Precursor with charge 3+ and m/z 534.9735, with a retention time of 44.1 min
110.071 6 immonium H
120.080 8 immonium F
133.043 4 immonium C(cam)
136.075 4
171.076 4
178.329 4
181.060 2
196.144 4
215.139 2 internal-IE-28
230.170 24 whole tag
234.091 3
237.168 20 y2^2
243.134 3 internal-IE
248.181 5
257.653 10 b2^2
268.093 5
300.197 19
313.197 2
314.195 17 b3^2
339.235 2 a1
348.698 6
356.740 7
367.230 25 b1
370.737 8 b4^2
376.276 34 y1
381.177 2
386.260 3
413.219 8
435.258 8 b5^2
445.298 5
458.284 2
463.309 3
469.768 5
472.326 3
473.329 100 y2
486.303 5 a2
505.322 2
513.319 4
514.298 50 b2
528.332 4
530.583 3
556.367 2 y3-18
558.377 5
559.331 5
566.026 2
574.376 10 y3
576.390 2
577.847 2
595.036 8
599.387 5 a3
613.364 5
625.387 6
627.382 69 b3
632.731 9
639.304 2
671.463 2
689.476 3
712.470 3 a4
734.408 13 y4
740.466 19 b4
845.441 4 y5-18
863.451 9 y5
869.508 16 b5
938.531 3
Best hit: [TMT6plex]-HFLIEC[Carbamidomethyl]TPK[TMT6plex]
Estimated confidence: 99%
Modifications: a TMT 6/10/11-plex tag on the N-terminus, carbamidomethylation on C6 and a TMT 6/10/11-plex tag on K9 | Formula: C68[13C]8H121N15[15N]2O18S | Precursor mass error: -1.2 ppm | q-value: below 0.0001 | From protein: Tensin-3 (TNS3, Q68CZ2) | Measured neutral mass: 1601.899 Da | Residues the ladder does not order: none

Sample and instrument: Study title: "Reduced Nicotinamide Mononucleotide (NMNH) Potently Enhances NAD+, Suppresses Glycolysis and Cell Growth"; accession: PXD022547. Sample origin: Homo sapiens. Recorded for this sample: material: cultured cells. Proteolysis was carried out with trypsin. Acquisition: HCD on Orbitrap Fusion Lumos.